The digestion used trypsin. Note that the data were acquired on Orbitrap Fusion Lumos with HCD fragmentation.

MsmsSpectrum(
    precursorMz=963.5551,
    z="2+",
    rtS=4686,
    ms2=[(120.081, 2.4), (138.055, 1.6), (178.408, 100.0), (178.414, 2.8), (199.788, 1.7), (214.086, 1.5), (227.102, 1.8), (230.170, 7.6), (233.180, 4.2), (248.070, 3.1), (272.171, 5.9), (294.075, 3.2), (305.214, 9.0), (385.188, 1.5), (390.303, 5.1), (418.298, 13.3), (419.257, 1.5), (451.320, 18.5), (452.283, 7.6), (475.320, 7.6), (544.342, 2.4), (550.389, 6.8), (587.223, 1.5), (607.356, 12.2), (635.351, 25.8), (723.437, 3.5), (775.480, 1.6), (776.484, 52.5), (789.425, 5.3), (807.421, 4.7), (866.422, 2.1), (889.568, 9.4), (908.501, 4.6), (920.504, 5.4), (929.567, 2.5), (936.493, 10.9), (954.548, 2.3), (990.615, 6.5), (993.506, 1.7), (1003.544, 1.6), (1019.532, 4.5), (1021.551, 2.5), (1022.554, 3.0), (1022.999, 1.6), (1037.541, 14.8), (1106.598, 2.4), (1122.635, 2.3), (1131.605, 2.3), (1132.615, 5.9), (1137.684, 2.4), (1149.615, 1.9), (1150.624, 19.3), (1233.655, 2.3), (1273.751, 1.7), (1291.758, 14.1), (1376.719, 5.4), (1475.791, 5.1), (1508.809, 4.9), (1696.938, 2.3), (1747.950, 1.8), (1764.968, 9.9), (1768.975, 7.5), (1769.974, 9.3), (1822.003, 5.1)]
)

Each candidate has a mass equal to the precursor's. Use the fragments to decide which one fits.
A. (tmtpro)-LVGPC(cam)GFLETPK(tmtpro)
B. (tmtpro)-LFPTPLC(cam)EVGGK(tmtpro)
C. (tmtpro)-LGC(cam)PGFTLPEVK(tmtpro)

C, sequence (tmtpro)-LGC(cam)PGFTLPEVK(tmtpro).

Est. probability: 99%
Fragment matches: 120.081: immonium F | 227.102: internal PE | 305.214: whole tag | 390.303: a(1) | 418.298: b(1) | 451.320: y(1) | 475.320: b(2) | 550.389: y(2) | 607.356: a(3) | 635.351: b(3) | 776.484: y(4) | 789.425: b(5) | 889.568: y(5) | 908.501: a(6) | 936.493: b(6) | 954.548: precursor-H2O²⁺ | 990.615: y(6) | 1019.532: b(7)-H2O | 1037.541: b(7) | 1122.635: a(8) | 1132.615: b(8)-H2O | 1137.684: y(7) | 1150.624: b(8) | 1273.751: y(9)-H2O | 1291.758: y(9) | 1376.719: b(10) | 1475.791: b(11) | 1508.809: y(11)